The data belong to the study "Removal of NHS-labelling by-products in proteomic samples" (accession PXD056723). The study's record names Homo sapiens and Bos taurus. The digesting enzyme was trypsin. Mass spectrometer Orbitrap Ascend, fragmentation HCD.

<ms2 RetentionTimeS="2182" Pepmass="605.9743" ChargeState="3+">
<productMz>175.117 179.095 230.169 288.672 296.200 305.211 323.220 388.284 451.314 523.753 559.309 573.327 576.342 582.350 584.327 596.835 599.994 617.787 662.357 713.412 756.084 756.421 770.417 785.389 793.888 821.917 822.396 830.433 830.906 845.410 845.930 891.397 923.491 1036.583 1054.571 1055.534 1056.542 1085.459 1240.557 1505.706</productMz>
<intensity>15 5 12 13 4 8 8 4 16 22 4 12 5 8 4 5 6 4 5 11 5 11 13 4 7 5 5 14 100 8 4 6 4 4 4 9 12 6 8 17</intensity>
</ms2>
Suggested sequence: [TMTpro]-RDPEEDGMMK[TMTpro]
How sure: high, 99%
Molecular formula: C63[13C]14H128N16[15N]4O25S2; Mass error: -7.8 ppm; Matched intensity: 27%; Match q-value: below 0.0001; Precursor neutral mass: 1814.901 Da; Residues whose order the peaks leave open: R1-D2, P3-D6
Matched peaks:
- 288.672: b2²⁺
- 305.211: intact tag
- 451.314: y1
- 523.753: b6²⁺
- 559.309: b2-NH3
- 576.342: b2
- 582.350: y2
- 617.787: b8²⁺
- 713.412: y3
- 770.417: y4
- 1240.557: y8